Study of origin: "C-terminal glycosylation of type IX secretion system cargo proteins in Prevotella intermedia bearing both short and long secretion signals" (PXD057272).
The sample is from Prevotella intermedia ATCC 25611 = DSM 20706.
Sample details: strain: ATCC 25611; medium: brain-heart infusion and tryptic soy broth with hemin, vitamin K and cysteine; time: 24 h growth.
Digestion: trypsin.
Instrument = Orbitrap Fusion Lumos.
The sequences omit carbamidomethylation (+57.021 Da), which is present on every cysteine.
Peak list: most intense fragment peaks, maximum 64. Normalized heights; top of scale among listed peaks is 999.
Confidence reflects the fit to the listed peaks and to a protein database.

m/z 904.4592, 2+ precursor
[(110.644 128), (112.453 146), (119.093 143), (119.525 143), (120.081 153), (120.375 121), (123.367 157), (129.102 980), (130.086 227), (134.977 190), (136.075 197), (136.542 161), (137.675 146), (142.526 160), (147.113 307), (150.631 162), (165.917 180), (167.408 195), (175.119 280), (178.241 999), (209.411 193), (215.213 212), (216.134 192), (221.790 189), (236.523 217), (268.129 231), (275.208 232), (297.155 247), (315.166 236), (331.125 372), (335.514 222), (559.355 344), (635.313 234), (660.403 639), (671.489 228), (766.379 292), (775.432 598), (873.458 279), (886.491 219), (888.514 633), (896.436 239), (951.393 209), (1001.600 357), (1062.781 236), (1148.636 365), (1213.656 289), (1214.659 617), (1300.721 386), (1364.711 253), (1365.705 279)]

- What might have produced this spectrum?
  ISNESEM[Oxidation]LLDTGGGIKK
Chance of being right: 99%

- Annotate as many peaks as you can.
  147.113: y1
275.208: y2
559.355: y6
660.403: y7
775.432: y8
888.514: y9
1001.600: y10
1148.636: y11
1364.711: y13
315.166: b3
129.102: y1-H2O
130.086: y1-NH3
297.155: b3-H2O
331.125: internal-SNE
1365.705: y13 iso1

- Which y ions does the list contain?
  y1, y2, y6, y7, y8, y9, y10, y11 and y13.

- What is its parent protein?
  Putative nucleotidyl transferase (PIOMA14_I_0744, A0A0S3UI99), residues 75 to 91; the same sequence is also encoded elsewhere (other genes: 2).

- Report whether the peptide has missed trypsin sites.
  missed=1; after K16.